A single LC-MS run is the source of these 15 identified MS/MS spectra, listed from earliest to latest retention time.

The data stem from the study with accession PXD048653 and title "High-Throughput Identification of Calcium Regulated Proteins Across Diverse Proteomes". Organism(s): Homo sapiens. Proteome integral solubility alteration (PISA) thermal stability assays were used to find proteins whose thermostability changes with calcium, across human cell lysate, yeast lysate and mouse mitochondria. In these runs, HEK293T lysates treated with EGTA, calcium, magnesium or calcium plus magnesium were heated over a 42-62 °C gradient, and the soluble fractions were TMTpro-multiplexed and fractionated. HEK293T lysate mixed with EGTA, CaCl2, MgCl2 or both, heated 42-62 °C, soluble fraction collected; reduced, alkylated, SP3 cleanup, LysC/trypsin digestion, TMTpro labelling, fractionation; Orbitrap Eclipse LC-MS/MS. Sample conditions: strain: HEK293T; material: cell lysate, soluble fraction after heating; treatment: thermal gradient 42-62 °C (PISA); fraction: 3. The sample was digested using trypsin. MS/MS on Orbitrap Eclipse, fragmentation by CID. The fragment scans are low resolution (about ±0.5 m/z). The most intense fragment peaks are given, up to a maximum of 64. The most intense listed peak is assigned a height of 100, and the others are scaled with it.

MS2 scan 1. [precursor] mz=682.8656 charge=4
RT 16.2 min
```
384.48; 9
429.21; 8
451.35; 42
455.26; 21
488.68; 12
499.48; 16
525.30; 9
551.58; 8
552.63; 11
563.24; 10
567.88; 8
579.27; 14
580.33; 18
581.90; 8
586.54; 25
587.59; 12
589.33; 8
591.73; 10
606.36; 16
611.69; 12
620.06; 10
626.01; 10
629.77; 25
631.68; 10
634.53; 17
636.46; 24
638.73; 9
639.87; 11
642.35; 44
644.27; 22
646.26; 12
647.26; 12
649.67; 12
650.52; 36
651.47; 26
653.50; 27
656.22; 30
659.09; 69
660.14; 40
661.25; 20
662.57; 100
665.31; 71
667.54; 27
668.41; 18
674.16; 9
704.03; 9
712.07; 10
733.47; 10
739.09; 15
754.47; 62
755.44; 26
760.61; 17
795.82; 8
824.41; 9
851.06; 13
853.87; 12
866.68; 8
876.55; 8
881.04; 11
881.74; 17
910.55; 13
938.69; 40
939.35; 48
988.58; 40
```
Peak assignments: y1+ at 451.35 | y2+ at 580.33 | y3+ at 667.54 | y4+ at 754.47 | y6+ at 910.55 | b2+ at 866.68 | b6++ at 567.88 | b9++ at 653.50 | b12++ at 739.09 | b14++ at 795.82 | b15++ at 824.41 | b17++ at 881.74 | b19++ at 938.69 | y4+ M+1 at 755.44
Suggested sequence: [TMTpro]-K[TMTpro]EPGGGGGGGGGGGGGGGGVSSEK[TMTpro]
Assignment confidence: 99%
Molecular formula: C94[13C]21H189N29[15N]6O40
Calculated monoisotopic mass: 2727.4358 Da
Intensity explained: 24%
Backbone bonds with an ion: 13 of 23
Organism: Homo sapiens
Precursor neutral mass: 2727.433 Da

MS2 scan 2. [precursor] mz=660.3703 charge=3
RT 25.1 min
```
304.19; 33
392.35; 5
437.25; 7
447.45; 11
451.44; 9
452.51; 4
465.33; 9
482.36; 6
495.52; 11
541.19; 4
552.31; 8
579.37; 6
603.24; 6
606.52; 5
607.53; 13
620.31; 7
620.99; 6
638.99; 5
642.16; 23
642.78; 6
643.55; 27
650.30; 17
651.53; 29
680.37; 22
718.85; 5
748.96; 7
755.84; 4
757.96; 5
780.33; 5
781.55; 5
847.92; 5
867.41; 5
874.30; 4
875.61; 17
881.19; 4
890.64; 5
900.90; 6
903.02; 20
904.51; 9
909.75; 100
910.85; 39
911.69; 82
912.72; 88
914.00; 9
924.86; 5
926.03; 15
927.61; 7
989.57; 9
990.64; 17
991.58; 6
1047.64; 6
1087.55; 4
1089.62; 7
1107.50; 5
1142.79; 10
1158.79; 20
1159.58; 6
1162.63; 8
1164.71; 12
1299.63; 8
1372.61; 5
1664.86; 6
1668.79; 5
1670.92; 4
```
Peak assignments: y2+ at 607.53 | y2++ at 304.19 | y6+ at 990.64 | y7+ at 1089.62 | y9++ at 650.30 | y11++ at 757.96 | b1+ at 465.33 | b2+ at 552.31 | b3+ at 680.37 | b5+ at 890.64 | b6+ at 989.57 | b6++ at 495.52 | b10+ at 1372.61 | b11++ at 903.02 | y11-H2O++ at 748.96 | b9-H2O++ at 620.31 | a1+ at 437.25 | y6+ M+1 at 991.58
Suggested sequence: [TMTpro]-C[Carbamidomethyl]SQPLVGPNDK[TMTpro]R
Assignment confidence: 99%
Molecular formula: C72[13C]14H145N21[15N]4O25S
Calculated monoisotopic mass: 1978.0915 Da
Intensity explained: 24%
Backbone bonds with an ion: 7 of 11
Organism: Homo sapiens
Precursor neutral mass: 1978.089 Da

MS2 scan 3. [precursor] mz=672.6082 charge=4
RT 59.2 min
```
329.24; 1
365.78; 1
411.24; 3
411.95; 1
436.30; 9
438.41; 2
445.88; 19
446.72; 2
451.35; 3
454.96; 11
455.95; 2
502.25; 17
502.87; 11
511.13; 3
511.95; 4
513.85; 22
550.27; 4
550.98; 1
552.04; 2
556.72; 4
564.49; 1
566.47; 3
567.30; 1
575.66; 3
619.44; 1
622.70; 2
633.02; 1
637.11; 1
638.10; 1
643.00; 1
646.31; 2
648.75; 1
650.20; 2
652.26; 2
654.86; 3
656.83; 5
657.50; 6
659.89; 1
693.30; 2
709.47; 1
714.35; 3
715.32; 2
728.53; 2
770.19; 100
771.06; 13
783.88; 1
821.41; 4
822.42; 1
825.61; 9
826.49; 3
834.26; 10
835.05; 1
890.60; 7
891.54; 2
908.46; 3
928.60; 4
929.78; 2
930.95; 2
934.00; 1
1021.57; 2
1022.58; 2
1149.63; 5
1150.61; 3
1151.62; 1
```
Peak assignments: y1+ at 451.35 | y9++ at 656.83 | y11++ at 770.19 | y11+++ at 513.85 | y12++ at 834.26 | b1+ at 436.30 | b3+ at 693.30 | b4+ at 821.41 | b5+ at 908.46 | b5++ at 454.96 | b6+ at 1021.57 | b7+ at 1149.63 | b4+ M+1 at 822.42 | b7+ M+1 at 1150.61
Suggested sequence: [TMTpro]-MPC[Carbamidomethyl]QSLQPEPINTPTHTK[TMTpro]
Assignment confidence: 99%
Molecular formula: C104[13C]14H193N27[15N]4O35S2
Calculated monoisotopic mass: 2686.4068 Da
Intensity explained: 52%
Backbone bonds with an ion: 8 of 17
Organism: Homo sapiens
Precursor neutral mass: 2686.404 Da

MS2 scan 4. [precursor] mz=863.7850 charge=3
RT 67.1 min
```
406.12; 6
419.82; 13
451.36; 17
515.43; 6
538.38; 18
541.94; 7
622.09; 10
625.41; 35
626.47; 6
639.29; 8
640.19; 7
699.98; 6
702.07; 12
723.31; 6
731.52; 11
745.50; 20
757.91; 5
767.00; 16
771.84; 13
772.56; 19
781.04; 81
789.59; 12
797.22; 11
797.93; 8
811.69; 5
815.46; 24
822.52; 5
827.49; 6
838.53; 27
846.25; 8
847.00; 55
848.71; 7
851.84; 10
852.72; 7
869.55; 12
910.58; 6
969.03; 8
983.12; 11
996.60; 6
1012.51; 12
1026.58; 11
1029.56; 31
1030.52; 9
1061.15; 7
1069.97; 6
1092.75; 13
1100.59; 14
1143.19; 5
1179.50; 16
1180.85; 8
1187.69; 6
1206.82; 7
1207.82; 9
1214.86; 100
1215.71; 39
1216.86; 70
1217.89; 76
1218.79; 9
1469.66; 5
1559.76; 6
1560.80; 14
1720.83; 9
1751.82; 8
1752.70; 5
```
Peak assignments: y1+ at 451.36 | y2+ at 538.38 | y3+ at 625.41 | y4+ at 772.56 | y5+ at 869.55 | y6+ at 1029.56 | y6++ at 515.43 | y7+ at 1100.59 | y8+ at 1187.69 | y12+ at 1751.82 | y13++ at 1092.75 | b2+ at 838.53 | b2++ at 419.82 | b5++ at 622.09 | b6++ at 702.07 | b8+ at 1560.80 | b8++ at 781.04 | b9+ at 1720.83 | b11++ at 983.12 | b12++ at 1026.58 | b13++ at 1069.97 | y6-NH3+ at 1012.51 | b8-H2O++ at 771.84 | b13-H2O++ at 1061.15 | b7++ or y10-H2O++ at 745.50 | y3+ M+1 at 626.47 | y6+ M+1 at 1030.52 | y12+ M+1 at 1752.70
Suggested sequence: [TMTpro]-TK[TMTpro]PFC[Carbamidomethyl]C[Carbamidomethyl]SAC[Carbamidomethyl]PFSSK[TMTpro]
Assignment confidence: 99%
Molecular formula: C95[13C]21H184N22[15N]6O31S3
Calculated monoisotopic mass: 2588.3371 Da
Intensity explained: 43%
Backbone bonds with an ion: 11 of 13
Organism: Homo sapiens
Precursor neutral mass: 2588.333 Da

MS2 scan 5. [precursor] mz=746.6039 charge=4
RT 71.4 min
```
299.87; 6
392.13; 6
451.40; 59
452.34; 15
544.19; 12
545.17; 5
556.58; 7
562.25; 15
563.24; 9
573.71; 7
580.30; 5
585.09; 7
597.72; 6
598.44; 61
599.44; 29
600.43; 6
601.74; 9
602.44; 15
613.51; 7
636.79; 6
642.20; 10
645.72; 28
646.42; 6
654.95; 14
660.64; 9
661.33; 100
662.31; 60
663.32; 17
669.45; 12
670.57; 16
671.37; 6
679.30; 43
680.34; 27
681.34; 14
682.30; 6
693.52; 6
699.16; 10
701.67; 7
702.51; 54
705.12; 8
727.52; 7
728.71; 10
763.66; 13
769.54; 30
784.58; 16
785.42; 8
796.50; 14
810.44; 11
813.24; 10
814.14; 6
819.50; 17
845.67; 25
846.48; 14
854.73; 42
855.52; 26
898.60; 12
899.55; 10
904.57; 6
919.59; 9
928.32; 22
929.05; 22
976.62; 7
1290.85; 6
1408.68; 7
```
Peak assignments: y1+ at 451.40 | y2+ at 598.44 | y2++ at 299.87 | y3+ at 669.45 | y5+ at 898.60 | y8++ at 556.58 | y9++ at 585.09 | y10++ at 613.51 | y11++ at 642.20 | y12++ at 670.57 | y13++ at 699.16 | y14++ at 727.52 | y17++ at 813.24 | b3+ at 392.13 | b5+ at 580.30 | b6+ at 679.30 | b5-H2O+ at 562.25 | b6-H2O+ at 661.33 | y4+ or y16++ at 784.58 | y1+ M+1 at 452.34 | y2+ M+1 at 599.44
Suggested sequence: [Acetyl]-ADYSTVPPPSSGSAGGGGGGGGGGGVNDAFK[TMTpro]
Assignment confidence: 99%
Molecular formula: C120[13C]7H192N34[15N]2O47
Calculated monoisotopic mass: 2982.3916 Da
Intensity explained: 41%
Backbone bonds with an ion: 15 of 30
Organism: Homo sapiens
Precursor neutral mass: 2982.386 Da

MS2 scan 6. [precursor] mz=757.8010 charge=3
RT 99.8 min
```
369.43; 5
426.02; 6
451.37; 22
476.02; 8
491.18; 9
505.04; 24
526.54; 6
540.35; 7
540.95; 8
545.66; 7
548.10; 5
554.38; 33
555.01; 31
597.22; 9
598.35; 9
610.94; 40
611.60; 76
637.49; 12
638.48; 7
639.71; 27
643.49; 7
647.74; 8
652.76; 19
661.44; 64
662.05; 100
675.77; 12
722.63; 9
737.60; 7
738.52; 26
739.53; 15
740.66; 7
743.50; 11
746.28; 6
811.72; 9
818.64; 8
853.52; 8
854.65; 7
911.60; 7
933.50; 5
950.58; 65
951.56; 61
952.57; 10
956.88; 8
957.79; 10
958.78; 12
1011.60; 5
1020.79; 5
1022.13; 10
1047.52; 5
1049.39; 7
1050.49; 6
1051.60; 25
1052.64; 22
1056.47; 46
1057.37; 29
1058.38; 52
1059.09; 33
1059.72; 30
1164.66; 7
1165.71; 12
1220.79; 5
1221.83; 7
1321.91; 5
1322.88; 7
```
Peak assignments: y1+ at 451.37 | y2+ at 637.49 | y3+ at 738.52 | y4+ at 853.52 | y5+ at 950.58 | y5++ at 476.02 | y6+ at 1051.60 | y6++ at 526.54 | y7+ at 1164.66 | b1+ at 737.60 | b1++ at 369.43 | b2++ at 426.02 | b4++ at 505.04 | b5++ at 554.38 | b6+ at 1220.79 | b6++ at 610.94 | b7+ at 1321.91 | b7++ at 661.44 | y5-NH3+ at 933.50 | y3+ M+1 at 739.53
Suggested sequence: [TMTpro]-K[TMTpro]LGTVITPDTWK[TMTpro]
Assignment confidence: 99%
Molecular formula: C87[13C]21H178N18[15N]6O27
Calculated monoisotopic mass: 2270.3820 Da
Intensity explained: 33%
Backbone bonds with an ion: 10 of 11
Organism: Homo sapiens
Precursor neutral mass: 2270.381 Da

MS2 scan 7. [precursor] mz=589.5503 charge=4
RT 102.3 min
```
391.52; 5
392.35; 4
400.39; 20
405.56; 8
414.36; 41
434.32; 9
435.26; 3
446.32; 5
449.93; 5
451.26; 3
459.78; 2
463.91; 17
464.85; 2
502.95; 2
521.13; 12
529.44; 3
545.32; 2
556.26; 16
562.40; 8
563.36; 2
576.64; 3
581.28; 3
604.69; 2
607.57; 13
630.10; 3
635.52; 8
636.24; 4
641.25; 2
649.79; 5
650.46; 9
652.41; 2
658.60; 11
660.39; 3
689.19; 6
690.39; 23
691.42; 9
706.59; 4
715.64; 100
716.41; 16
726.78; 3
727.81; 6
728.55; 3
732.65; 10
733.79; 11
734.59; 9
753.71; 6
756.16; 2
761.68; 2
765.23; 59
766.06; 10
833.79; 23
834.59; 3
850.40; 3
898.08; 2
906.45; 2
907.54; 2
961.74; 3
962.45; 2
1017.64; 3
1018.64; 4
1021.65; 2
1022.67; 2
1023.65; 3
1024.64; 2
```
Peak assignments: y5+ at 652.41 | y8++ at 521.13 | y11++ at 715.64 | y12++ at 765.23 | y13++ at 833.79 | y13+++ at 556.26 | b1+ at 434.32 | b2+ at 562.40 | b3+ at 690.39 | b4++ at 414.36 | b5++ at 463.91 | b8++ at 658.60 | b1+ M+1 at 435.26 | b2+ M+1 at 563.36 | b3+ M+1 at 691.42
Suggested sequence: [TMTpro]-EQQHVMEELFQSSFRR
Assignment confidence: 99%
Molecular formula: C96[13C]7H160N28[15N]2O31S
Calculated monoisotopic mass: 2354.1762 Da
Intensity explained: 59%
Backbone bonds with an ion: 7 of 15
Organism: Homo sapiens
Precursor neutral mass: 2354.172 Da

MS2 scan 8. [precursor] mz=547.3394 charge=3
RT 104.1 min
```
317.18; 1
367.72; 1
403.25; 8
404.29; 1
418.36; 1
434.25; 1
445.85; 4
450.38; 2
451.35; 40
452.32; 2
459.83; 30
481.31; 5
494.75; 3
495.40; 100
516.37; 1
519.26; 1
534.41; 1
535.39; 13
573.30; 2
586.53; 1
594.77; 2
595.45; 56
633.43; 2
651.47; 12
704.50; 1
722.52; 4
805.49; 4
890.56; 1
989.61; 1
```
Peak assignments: y1+ at 451.35 | y3+ at 651.47 | y4+ at 722.52 | b6+ at 805.49 | b6++ at 403.25 | b7++ at 459.83 | b8+ at 989.61 | b8++ at 495.40 | b10++ at 595.45 | y2-NH3+ at 535.39 | y3-H2O+ at 633.43 | y1+ M+1 at 452.32
Suggested sequence: [TMTpro]-GGMALALAVTK[TMTpro]
Assignment confidence: 90%
Molecular formula: C61[13C]14H132N14[15N]4O19S
Calculated monoisotopic mass: 1638.9988 Da
Intensity explained: 90%
Backbone bonds with an ion: 4 of 10
Organism: Homo sapiens
Precursor neutral mass: 1638.996 Da

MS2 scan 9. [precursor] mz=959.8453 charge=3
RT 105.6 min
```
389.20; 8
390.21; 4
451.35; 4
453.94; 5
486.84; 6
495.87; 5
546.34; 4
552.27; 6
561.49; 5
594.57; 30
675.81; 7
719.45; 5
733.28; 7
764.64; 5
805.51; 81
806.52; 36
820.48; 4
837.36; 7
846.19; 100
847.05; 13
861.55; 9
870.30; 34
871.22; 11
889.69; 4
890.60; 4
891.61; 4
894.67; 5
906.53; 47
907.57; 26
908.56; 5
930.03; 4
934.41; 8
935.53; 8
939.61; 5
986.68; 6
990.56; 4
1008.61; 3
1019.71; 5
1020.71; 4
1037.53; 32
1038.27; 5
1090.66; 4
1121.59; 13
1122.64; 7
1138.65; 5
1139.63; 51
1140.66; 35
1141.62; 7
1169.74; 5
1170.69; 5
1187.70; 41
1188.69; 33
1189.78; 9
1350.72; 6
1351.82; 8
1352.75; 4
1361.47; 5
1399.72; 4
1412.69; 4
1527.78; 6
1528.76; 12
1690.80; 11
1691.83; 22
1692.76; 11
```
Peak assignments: y1+ at 451.35 | y4+ at 805.51 | y5+ at 906.53 | y5++ at 453.94 | y6+ at 1019.71 | y7+ at 1090.66 | y8+ at 1187.70 | y8++ at 594.57 | y9+ at 1350.72 | y12++ at 870.30 | b4+ at 719.45 | b5+ at 820.48 | b7+ at 1008.61 | b8+ at 1139.63 | b10+ at 1399.72 | b11+ at 1527.78 | b11++ at 764.64 | b12+ at 1690.80 | b12++ at 846.19 | b13++ at 894.67 | b14++ at 930.03 | b16++ at 1037.53 | y8-H2O+ at 1169.74 | y8-NH3+ at 1170.69 | b7-H2O+ at 990.56 | b8-H2O+ or y17-H2O++ at 1121.59 | y4+ M+1 at 806.52 | y6+ M+1 at 1020.71 | b8+ M+1 at 1140.66 | y8+ M+1 at 1188.69
Suggested sequence: [TMTpro]-ELATTSTMPYQYPALTPEQK[TMTpro]
Assignment confidence: 99%
Molecular formula: C117[13C]14H207N25[15N]4O40S
Calculated monoisotopic mass: 2876.5127 Da
Intensity explained: 71%
Backbone bonds with an ion: 12 of 19
Organism: Homo sapiens
Precursor neutral mass: 2876.514 Da

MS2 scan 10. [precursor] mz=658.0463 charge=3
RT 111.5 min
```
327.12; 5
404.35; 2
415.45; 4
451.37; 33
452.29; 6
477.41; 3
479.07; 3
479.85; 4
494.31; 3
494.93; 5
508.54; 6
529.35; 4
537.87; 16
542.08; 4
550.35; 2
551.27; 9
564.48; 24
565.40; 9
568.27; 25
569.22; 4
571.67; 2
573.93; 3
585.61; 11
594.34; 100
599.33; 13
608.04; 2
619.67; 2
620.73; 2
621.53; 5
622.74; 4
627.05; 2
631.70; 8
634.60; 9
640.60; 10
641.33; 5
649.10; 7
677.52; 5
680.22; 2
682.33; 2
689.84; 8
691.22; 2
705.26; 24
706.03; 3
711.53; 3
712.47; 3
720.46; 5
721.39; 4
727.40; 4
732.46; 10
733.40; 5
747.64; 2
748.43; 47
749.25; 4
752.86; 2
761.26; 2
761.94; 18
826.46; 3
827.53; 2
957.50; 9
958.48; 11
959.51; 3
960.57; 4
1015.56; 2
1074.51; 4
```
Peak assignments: y1+ at 451.37 | y2+ at 564.48 | y3+ at 711.53 | y4+ at 826.46 | y8++ at 627.05 | y9++ at 677.52 | b1+ at 404.35 | b4+ at 720.46 | b8++ at 573.93 | b9++ at 631.70 | b10++ at 705.26 | y10-H2O++ at 732.46 | y1+ M+1 at 452.29 | y2+ M+1 at 565.40
Suggested sequence: [TMTpro]-VSQTPESLDFLK[TMTpro]
Assignment confidence: 85%
Molecular formula: C77[13C]14H148N16[15N]4O27
Calculated monoisotopic mass: 1971.1174 Da
Intensity explained: 25%
Backbone bonds with an ion: 7 of 11
Organism: Homo sapiens
Precursor neutral mass: 1971.117 Da

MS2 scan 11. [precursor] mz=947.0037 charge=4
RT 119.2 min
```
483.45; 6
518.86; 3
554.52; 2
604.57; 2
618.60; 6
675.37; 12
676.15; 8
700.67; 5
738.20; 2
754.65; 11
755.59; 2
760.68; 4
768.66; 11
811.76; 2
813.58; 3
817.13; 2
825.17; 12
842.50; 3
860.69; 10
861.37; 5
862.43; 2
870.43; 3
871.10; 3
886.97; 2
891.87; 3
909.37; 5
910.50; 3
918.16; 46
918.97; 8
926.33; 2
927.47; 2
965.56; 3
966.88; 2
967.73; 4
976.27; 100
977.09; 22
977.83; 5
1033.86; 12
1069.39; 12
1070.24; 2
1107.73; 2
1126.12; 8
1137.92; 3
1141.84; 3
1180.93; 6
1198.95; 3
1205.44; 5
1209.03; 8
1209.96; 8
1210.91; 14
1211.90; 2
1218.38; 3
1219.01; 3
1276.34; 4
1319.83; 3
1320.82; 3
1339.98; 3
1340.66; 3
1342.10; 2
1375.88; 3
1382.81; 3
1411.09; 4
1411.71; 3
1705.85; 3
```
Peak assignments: y15++ at 813.58 | y17++ at 870.43 | y19++ at 976.27 | y21++ at 1069.39 | b3+ at 965.56 | b3++ at 483.45 | b4++ at 518.86 | b5+ at 1107.73 | b5++ at 554.52 | b7++ at 675.37 | b8++ at 768.66 | b9++ at 825.17 | b10++ at 860.69 | b11++ at 918.16 | b27++ at 1705.85 | y20++ or b23+++ at 1033.86
Suggested sequence: [TMTpro]-K[TMTpro]IDAAQNWLADPNGGPEGEEQIRGALAEAR
Assignment confidence: 99%
Molecular formula: C151[13C]14H264N44[15N]4O53
Calculated monoisotopic mass: 3783.9789 Da
Intensity explained: 52%
Backbone bonds with an ion: 11 of 29
Organism: Homo sapiens
Precursor neutral mass: 3783.986 Da

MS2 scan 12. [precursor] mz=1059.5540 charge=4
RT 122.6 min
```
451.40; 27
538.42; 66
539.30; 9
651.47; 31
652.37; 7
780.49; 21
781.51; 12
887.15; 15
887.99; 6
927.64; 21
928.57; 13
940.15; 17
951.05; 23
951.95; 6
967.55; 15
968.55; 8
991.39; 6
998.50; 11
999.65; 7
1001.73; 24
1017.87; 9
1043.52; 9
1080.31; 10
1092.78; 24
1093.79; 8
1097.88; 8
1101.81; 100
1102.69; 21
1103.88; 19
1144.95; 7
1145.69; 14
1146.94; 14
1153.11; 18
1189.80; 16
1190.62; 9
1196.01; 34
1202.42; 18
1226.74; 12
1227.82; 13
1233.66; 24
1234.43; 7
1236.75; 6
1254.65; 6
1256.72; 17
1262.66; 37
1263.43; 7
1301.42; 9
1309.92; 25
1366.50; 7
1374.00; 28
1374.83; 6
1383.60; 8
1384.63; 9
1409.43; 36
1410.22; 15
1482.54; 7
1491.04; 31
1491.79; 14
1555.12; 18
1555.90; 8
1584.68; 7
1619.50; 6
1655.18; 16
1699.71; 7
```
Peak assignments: y1+ at 451.40 | y2+ at 538.42 | y3+ at 651.47 | y4+ at 780.49 | y5+ at 927.64 | y6+ at 998.50 | y15++ at 1017.87 | y29+++ at 1256.72 | b6+ at 967.55 | b9+ at 1226.74 | b11++ at 887.15 | b12++ at 951.05 | b13++ at 1001.73 | b15++ at 1101.81 | b17++ at 1202.42 | b19++ at 1309.92 | b20++ at 1374.00 | b21++ at 1409.43 | b22++ at 1491.04 | b23++ at 1555.12 | b24++ at 1619.50 | b25++ at 1655.18 | b15-H2O++ at 1092.78 | b18-H2O++ at 1236.75 | y2+ M+1 at 539.30 | y3+ M+1 at 652.37 | y4+ M+1 at 781.51 | y5+ M+1 at 928.57 | b6+ M+1 at 968.55 | y6+ M+1 at 999.65
Suggested sequence: [TMTpro]-YLSEVASGDNK[TMTpro]QTTVSNSQQAYQEAFEISK[TMTpro]
Assignment confidence: 99%
Molecular formula: C166[13C]21H295N41[15N]6O63
Calculated monoisotopic mass: 4234.1851 Da
Intensity explained: 61%
Backbone bonds with an ion: 19 of 29
Organism: Homo sapiens
Precursor neutral mass: 4234.187 Da

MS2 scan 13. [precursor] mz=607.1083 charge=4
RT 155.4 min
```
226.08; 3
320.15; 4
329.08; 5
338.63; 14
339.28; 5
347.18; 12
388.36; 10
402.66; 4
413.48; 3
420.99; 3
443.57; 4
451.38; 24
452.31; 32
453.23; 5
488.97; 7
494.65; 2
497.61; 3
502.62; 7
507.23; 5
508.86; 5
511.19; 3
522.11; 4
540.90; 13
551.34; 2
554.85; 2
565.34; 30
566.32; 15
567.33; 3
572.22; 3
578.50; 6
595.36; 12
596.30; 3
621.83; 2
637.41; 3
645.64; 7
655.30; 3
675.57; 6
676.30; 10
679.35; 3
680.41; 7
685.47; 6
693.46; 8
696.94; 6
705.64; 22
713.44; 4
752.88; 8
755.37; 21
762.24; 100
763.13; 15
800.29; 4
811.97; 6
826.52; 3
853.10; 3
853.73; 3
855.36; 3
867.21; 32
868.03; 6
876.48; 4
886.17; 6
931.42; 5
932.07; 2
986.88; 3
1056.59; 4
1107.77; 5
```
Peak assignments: y1+ at 451.38 | y3+ at 693.46 | y3++ at 347.18 | y5++ at 452.31 | b9++ at 705.64 | b10++ at 762.24 | b12++ at 867.21 | y3-NH3+ at 676.30 | b10-H2O++ at 752.88 | y2+ or b2+ at 565.34
Suggested sequence: [TMTpro]-LFLDRDLMTLPIQNK[TMTpro]
Assignment confidence: 99%
Molecular formula: C98[13C]14H187N23[15N]4O29S
Calculated monoisotopic mass: 2424.4060 Da
Intensity explained: 49%
Backbone bonds with an ion: 4 of 14
Organism: Homo sapiens
Precursor neutral mass: 2424.404 Da

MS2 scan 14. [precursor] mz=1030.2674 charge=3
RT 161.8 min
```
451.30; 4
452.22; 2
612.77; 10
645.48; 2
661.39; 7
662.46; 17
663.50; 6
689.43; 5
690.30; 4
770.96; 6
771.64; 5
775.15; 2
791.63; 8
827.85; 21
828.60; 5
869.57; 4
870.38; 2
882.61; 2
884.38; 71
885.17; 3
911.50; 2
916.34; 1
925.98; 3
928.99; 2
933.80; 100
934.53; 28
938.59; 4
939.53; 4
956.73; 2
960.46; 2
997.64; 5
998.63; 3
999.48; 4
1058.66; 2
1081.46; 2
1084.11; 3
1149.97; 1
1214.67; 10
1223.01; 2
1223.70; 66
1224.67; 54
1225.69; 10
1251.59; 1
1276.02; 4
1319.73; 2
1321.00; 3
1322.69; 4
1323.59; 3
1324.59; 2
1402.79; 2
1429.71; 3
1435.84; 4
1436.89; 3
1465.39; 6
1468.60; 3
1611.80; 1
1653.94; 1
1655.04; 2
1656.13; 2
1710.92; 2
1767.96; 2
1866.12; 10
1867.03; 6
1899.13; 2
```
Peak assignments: y1+ at 451.30 | y3+ at 662.46 | y4+ at 791.63 | y5+ at 938.59 | y8+ at 1223.70 | y8++ at 612.77 | y9+ at 1322.69 | y10+ at 1435.84 | b3+ at 997.64 | b7++ at 689.43 | b8++ at 770.96 | b9+ at 1653.94 | b9++ at 827.85 | b11+ at 1866.12 | b11++ at 933.80 | b16++ at 1214.67 | y3-NH3+ at 645.48 | b10++ or b2+ at 884.38 | y3+ M+1 at 663.50 | b3+ M+1 at 998.63 | y8+ M+1 at 1224.67 | y9+ M+1 at 1323.59 | y10+ M+1 at 1436.89 | b9+ M+1 at 1655.04 | b11+ M+1 at 1867.03
Suggested sequence: [TMTpro]-FK[TMTpro]LPPGEYILVPSTFEPNK[TMTpro]
Assignment confidence: 99%
Molecular formula: C129[13C]21H233N25[15N]6O37
Calculated monoisotopic mass: 3087.7830 Da
Intensity explained: 75%
Backbone bonds with an ion: 10 of 18
Organism: Homo sapiens
Precursor neutral mass: 3087.780 Da

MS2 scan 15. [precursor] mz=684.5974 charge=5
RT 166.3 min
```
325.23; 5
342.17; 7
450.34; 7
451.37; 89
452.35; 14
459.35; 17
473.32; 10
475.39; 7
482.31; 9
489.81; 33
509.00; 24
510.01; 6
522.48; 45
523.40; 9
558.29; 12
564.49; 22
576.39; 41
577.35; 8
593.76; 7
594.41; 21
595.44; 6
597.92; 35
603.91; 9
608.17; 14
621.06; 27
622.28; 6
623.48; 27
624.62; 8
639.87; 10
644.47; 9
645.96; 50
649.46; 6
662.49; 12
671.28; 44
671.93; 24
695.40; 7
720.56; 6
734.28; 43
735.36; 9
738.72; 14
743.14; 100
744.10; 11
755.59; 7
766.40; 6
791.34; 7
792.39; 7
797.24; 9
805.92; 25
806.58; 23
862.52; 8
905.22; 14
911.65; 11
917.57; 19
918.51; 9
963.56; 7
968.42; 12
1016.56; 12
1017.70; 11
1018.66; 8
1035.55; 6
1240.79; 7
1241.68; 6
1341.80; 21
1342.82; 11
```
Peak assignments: y1+ at 451.37 | y2+ at 522.48 | y3+ at 623.48 | y8++ at 489.81 | y12++ at 645.96 | y14++ at 743.14 | y18++ at 905.22 | b2+ at 475.39 | b3+ at 576.39 | b6+ at 917.57 | b6++ at 459.35 | b8++ at 564.49 | b9+ at 1240.79 | b9++ at 621.06 | b10+ at 1341.80 | b16++ at 911.65 | b17++ at 968.42 | b18++ at 1016.56 | y1+ M+1 at 452.35 | y2+ M+1 at 523.40 | b3+ M+1 at 577.35 | y3+ M+1 at 624.62 | b6+ M+1 at 918.51 | b9+ M+1 at 1241.68 | b10+ M+1 at 1342.82
Suggested sequence: [TMTpro]-AVTPPM[Oxidation]PLLTPATPGGLPPAAAVAAAAATAK[TMTpro]
Assignment confidence: 90%
Molecular formula: C143[13C]14H262N34[15N]4O43S
Calculated monoisotopic mass: 3417.9555 Da
Intensity explained: 55%
Backbone bonds with an ion: 15 of 30
Organism: Homo sapiens
Precursor neutral mass: 3417.951 Da